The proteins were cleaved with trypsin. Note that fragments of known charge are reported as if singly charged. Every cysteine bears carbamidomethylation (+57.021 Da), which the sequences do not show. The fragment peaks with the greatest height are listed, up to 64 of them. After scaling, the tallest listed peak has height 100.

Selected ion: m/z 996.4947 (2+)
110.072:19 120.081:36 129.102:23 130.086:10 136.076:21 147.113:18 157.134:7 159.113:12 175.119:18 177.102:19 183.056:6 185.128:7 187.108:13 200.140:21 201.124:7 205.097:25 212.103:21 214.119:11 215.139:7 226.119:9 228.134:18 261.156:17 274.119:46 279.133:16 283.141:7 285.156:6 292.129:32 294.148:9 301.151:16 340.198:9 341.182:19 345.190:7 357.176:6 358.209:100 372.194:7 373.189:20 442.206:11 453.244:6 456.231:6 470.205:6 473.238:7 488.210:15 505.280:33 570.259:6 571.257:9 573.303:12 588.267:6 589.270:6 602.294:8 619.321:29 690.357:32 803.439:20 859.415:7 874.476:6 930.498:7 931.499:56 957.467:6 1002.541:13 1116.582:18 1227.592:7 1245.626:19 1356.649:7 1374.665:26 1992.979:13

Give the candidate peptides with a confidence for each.
GFSVNIEENAGALANFPNK, near certain, 99%

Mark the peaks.
y3 = 358.209; y9 = 931.499; b3-H2O = 274.119; imm(F) = 120.081; y4 = 505.280; b3 = 292.129; y6 = 690.357; y5 = 619.321; y13 = 1374.665; b2 = 205.097; y1-H2O = 129.102; internal PN = 212.103; internal NI-CO = 200.140; y7 = 803.439; b4-H2O = 373.189; y12 = 1245.626; a2 = 177.102; y3-NH3 = 341.182; internal NI = 228.134; y11 = 1116.582; y1 = 147.113; y2 = 261.156; internal SVN = 301.151; b5-NH3 = 488.210; internal SV = 187.108; y10 = 1002.541; internal SV-CO = 159.113; internal VN = 214.119; y1-NH3 = 130.086; y3-H2O = 340.198; y5-NH3 = 602.294; b14-NH3 = 1356.649; internal SVN-H2O = 283.141; internal AL = 185.128; internal AL-CO = 157.134; internal NIE = 357.176; y8 = 874.476

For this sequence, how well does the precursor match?
The deviation from the calculated m/z of 996.4947 is 0.0 ppm.

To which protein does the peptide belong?
NAD(P) transhydrogenase, mitochondrial (LOC118262413, A0A9R0CUD9, Spodoptera frugiperda), residues 69 to 87 (not unique: other genes encoding it, 2).